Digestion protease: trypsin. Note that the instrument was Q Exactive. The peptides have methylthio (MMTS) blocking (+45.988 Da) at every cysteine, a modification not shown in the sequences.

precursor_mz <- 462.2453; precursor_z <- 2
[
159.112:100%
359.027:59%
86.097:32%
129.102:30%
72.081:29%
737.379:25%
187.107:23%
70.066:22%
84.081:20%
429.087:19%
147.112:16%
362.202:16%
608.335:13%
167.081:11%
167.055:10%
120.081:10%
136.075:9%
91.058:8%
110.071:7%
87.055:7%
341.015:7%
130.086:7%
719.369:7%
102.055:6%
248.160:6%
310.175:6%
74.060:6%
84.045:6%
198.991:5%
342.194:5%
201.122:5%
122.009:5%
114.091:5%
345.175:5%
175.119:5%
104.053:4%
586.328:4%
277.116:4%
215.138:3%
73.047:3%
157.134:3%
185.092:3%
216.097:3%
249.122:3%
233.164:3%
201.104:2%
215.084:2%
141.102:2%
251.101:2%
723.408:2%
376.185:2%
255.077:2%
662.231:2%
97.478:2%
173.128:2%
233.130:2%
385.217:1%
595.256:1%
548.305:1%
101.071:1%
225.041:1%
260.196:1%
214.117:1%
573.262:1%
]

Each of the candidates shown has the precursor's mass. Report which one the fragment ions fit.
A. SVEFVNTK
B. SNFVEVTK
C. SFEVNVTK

SVEFVNTK, choice A. b and y ions with a match: 6 for A, 2 for B and 2 for C.

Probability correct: 99%
Interpreted peaks:
72.081,immonium V
74.060,immonium T
84.045,immonium E-H2O
84.081,immonium K-NH3
87.055,immonium N
102.055,immonium E
120.081,immonium F
129.102,y1-H2O
130.086,y1-NH3
147.112,y1
159.112,a2
187.107,b2
214.117,int VN
216.097,int NT
248.160,y2
249.122,int EF-CO
277.116,int EF
345.175,y3-NH3
362.202,y3
376.185,int VEF
608.335,y5
719.369,y6-H2O
737.379,y6